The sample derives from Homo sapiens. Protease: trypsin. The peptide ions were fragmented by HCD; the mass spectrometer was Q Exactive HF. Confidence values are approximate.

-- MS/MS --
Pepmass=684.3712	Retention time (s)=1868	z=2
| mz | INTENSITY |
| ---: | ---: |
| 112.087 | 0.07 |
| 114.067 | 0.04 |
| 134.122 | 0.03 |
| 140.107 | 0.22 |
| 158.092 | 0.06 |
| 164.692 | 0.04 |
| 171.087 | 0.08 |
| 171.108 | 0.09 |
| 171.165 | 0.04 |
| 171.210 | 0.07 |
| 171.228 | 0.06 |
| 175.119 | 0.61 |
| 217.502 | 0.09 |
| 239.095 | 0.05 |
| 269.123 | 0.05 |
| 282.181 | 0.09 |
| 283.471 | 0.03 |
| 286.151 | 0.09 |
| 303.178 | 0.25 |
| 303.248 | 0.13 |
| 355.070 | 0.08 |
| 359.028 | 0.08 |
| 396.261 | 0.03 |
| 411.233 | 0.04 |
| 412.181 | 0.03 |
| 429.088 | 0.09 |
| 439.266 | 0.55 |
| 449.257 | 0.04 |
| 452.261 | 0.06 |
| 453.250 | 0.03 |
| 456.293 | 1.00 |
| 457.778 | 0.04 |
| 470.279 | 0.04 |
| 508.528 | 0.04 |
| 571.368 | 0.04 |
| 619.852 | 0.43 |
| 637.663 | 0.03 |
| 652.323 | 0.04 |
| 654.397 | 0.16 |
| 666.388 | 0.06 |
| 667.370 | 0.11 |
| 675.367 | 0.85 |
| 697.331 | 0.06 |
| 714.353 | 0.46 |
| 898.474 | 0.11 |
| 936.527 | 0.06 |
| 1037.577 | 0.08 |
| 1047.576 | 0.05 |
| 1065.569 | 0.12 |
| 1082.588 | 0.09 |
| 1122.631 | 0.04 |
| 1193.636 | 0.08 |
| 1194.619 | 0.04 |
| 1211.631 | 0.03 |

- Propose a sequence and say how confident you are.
  ERK[+56.0262]K[+56.0262]PGQEGAR (probable, 90%)

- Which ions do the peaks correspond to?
  175.119	y1+
303.178	y3+
714.353	y7+
898.474	y8+
1082.588	y9+
619.852	y10++
286.151	b2+
654.397	b4+
936.527	b7+
1065.569	b8+
1193.636	b10+
158.092	y1-NH3+
697.331	y7-NH3+
269.123	b2-NH3+
452.261	b3-H2O+
453.250	b3-NH3+
1037.577	a8+
675.367	p-H2O++
282.181	internal-K[+56.0262]P
412.181	internal-PGQE
112.087	imm R-NH3